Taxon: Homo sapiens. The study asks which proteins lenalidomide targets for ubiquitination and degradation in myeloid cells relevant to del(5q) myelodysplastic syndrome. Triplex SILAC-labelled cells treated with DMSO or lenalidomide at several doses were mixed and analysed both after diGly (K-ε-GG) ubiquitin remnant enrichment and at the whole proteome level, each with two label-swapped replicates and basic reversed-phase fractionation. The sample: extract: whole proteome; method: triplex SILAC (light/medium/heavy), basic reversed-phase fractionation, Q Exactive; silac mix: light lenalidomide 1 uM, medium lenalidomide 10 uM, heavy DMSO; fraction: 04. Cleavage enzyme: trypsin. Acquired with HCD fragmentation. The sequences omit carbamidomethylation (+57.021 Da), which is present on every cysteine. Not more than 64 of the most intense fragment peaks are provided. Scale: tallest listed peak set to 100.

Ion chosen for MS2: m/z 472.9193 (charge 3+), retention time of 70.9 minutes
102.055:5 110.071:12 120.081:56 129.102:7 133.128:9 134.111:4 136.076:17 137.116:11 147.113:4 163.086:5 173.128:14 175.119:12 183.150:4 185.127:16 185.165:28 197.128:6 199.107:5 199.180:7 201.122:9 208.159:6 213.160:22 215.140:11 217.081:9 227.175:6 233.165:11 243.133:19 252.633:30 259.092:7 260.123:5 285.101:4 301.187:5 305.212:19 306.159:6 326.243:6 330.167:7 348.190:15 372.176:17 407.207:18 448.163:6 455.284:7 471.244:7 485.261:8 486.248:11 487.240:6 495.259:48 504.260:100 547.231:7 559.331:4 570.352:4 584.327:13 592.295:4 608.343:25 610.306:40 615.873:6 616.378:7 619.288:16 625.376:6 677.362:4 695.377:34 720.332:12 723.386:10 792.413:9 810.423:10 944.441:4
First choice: VLLEELTDPTMR [near certain, 99%]
Mods: none; Elemental formula: C61H105N15O21S; Theoretical neutral mass: 1415.7330 Da; Explained intensity: 37%; Source protein: Ankyrin repeat and SAM domain-containing protein 1A (ANKS1A, Q92625); Species: Homo sapiens; Observed mass: 1415.736 Da
Ions assigned: 175.119 (y1), 306.159 (y2), 407.207 (y3), 504.260 (y4), 252.633 (y4^2), 619.288 (y5), 720.332 (y6), 213.160 (b2), 326.243 (b3), 455.284 (b4), 584.327 (b5), 486.248 (y4-H2O), 185.165 (a2), 330.167 (internal LTD), 372.176 (internal LEE), 485.261 (internal LLEE), 102.055 (E immonium)